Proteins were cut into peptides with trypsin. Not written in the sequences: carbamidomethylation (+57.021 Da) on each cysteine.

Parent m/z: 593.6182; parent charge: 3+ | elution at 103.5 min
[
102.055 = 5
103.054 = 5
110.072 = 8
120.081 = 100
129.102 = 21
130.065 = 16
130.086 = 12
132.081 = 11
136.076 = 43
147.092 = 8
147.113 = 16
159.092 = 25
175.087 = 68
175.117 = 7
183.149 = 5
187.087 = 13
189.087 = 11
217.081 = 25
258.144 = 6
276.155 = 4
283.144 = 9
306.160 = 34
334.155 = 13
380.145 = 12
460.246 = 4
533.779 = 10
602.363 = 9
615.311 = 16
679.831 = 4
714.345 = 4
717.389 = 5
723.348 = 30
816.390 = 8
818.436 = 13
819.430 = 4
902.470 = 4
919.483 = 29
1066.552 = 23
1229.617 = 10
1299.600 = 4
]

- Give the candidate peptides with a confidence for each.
  FWSEYFTTDRGLEK, high

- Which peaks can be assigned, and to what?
  147.113 is y(1), 276.155 is y(2), 602.363 is y(5), 717.389 is y(6), 818.436 is y(7), 919.483 is y(8), 460.246 is y(8) 2+, 1066.552 is y(9), 533.779 is y(9) 2+, 1229.617 is y(10), 615.311 is y(10) 2+, 679.831 is y(11) 2+, 723.348 is y(12) 2+, 816.390 is y(13) 2+, 334.155 is b(2), 129.102 is y(1)-H2O, 130.086 is y(1)-NH3, 258.144 is y(2)-H2O, 714.345 is y(12)-H2O 2+, 306.160 is a(2), 189.087 is SE-CO internal, 217.081 is SE internal, 380.145 is SEY internal, 102.055 is immonium E, 120.081 is immonium F, 136.076 is immonium Y, 159.092 is immonium W

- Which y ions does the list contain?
  y1, y2, y5, y6, y7, y8, y9, y10, y11, y12 and y13.

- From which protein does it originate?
  Arylacetamide deacetylase (Aadac, Q99PG0), residues 248 to 261.